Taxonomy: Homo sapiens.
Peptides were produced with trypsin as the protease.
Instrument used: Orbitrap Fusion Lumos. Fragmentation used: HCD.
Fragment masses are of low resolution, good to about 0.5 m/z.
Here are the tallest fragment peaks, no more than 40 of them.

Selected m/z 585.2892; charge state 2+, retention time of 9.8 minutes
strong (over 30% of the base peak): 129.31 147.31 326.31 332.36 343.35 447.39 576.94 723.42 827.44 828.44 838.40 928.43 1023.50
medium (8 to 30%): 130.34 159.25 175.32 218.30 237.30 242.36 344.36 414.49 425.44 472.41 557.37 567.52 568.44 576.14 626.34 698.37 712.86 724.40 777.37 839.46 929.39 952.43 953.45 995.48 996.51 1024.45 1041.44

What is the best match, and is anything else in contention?
WRPPADDGGAK, confident, 99%

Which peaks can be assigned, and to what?
| m/z | ion |
|---|---|
| 827.44 | y9 |
| 326.31 | b2-NH3 |
| 343.35 | b2 |
| 332.36 | y4 |
| 838.40 | b7 |
| 1023.50 | b10 |
| 147.31 | y1 |
| 723.42 | b6 |
| 447.39 | y5 |
| 828.44 | y9 M+1 |
| 952.43 | b9 |
| 995.48 | a10 |
| 839.46 | b7 M+1 |
| 1024.45 | b10 M+1 |
| 414.49 | y9++ |
| 218.30 | y2 |
| 576.14 | parent-H2O++ |
| 953.45 | b9 M+1 |
| 724.40 | b6 M+1 |